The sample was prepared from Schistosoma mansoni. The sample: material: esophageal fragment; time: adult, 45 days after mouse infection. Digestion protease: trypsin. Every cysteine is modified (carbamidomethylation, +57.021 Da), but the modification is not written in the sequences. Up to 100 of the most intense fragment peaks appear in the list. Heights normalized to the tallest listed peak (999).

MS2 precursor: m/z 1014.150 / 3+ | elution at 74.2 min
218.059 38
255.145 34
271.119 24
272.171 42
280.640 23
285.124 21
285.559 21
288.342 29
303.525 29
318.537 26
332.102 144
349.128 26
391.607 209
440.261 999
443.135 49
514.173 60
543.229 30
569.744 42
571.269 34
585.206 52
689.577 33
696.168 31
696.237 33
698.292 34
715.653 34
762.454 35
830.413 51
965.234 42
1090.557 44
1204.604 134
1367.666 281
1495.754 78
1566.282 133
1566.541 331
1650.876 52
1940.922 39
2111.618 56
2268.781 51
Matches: {"CGNQAALMELDDNLKYNFLQFDPAPR": "90%"}
Intensity explained: 60%; Backbone bonds with an ion: 9 of 25; Protein: Serine/threonine-protein phosphatase (C1LZY9); Species: Schistosoma mansoni; Neutral mass: 3039.428 Da
Assigned peaks: b2 218.059, y2-NH3 255.145, y2 272.171, b3 332.102, y4 440.261, b4-NH3 443.135, b5-NH3 514.173, b6-NH3 585.206, b7-NH3 698.292, y7 830.413, y9 1090.557, y10 1204.604, y11 1367.666, y12 1495.754